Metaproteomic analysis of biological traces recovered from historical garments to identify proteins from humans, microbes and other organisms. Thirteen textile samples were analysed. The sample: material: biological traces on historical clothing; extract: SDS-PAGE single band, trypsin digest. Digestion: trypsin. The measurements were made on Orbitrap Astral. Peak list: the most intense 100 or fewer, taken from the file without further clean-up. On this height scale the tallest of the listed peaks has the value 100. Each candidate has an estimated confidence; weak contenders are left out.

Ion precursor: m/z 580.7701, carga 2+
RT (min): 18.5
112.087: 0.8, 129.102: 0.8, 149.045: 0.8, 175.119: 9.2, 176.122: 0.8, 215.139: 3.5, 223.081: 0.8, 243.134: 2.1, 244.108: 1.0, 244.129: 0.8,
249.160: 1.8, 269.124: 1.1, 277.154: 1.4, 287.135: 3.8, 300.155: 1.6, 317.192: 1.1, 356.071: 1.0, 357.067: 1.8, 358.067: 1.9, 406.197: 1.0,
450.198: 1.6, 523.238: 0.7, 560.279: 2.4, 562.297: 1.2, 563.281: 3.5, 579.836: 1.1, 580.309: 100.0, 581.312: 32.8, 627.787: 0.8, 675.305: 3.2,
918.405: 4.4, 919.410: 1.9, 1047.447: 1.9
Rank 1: IEGWDGADAAR
ID confidence: high
Mods: none; Formula: C49H73N15O18; Theoretical neutral mass: 1159.5258 Da; Precursor mass error: -0.1 ppm; Matched intensity: 18%; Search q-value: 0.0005; Measured neutral mass: 1159.526 Da; Order taken from the database: G6-D8
Peaks accounted for: imm R-NH3 112.09, y1 175.12, y1 iso1 176.12, a2 215.14, b2 243.13, int(GW) 244.11, b3 300.16, y3 317.19, y6 560.28, y7 675.31, y9 918.41, y9 iso1 919.41, y10 1047.45